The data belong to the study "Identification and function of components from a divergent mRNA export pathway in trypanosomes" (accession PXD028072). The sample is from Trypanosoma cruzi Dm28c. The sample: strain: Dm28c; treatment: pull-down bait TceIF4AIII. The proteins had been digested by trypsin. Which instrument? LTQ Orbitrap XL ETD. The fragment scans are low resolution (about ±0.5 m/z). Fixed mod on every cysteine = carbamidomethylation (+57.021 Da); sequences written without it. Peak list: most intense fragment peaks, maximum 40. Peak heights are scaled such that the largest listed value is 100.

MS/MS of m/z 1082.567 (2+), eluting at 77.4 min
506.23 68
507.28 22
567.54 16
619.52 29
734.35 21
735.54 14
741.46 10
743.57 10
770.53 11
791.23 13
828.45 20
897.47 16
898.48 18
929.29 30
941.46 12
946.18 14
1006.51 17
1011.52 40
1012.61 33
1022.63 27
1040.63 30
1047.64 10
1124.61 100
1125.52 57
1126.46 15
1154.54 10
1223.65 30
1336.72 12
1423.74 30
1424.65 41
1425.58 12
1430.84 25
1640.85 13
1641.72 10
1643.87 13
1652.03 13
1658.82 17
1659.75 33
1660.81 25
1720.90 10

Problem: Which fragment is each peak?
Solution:
y4: 506.23
y5: 619.52
y6: 734.35
y7: 897.47
y8: 1011.52
y9: 1124.61
y10: 1223.65
y11: 1336.72
y12: 1423.74
b7: 741.46
b8: 828.45
b9: 941.46
b10: 1040.63
b13: 1430.84
b15: 1658.82
b10-H2O: 1022.63
b15-H2O: 1640.85
y4 iso1: 507.28
y9 iso1: 1125.52
b15-H2O iso1: 1641.72

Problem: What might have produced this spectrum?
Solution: GIDVEQVSLVLNYDLPFSR - confident

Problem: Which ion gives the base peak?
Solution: The ion at m/z 1124.61 is y9, corresponding to the last 9 residues (LNYDLPFSR), charge 1+.

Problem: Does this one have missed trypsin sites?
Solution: It has none.

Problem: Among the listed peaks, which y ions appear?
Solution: y4, y5, y6, y7, y8, y9, y10, y11 and y12.

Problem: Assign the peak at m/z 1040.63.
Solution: The annotation at m/z 1040.63 is b10, which stands for the first 10 residues (GIDVEQVSLV), charge 1+.